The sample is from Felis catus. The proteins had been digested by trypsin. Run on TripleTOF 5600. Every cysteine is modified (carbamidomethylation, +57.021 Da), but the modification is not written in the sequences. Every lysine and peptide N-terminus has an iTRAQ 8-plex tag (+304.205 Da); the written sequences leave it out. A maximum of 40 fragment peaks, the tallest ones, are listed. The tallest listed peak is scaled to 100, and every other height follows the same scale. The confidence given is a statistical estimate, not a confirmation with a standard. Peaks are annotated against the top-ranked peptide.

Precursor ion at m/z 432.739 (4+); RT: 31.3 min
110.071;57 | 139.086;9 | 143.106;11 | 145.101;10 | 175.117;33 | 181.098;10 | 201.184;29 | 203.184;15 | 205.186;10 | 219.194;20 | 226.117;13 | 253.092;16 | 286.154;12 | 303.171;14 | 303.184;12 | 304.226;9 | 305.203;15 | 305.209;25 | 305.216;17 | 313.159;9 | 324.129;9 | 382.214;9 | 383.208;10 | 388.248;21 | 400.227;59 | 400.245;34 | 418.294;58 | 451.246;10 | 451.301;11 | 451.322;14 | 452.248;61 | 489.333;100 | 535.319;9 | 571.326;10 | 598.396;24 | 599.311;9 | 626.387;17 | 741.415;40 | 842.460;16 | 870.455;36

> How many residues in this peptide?
The peptide is 12 residues long.

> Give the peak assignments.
{"175.12": "y1 +R", "400.23": "y3 +PQ", "418.29": "b1 +L", "489.33": "b2 +A", "626.39": "b3 +H", "741.42": "b4 +D", "870.46": "b5 +E", "382.21": "y3-H2O", "599.31": "b8-H2O^2+", "598.40": "a3", "842.46": "a5", "226.12": "internal-PQ", "253.09": "internal-HD", "324.13": "internal-AHD", "110.07": "imm H", "305.21": "intact tag"}

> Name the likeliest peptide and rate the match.
LAHDEFPTLPQR
Reliability: near certain

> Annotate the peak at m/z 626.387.
m/z 626.387, ion b3, the first 3 residues (LAH), charge 1+.

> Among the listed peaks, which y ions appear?
y1 and y3.

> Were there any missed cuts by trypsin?
Missed sites: 0.

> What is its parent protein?
Spectrin alpha, erythrocytic 1 (SPTA1, A0ABI7X200), residues 1053 to 1064.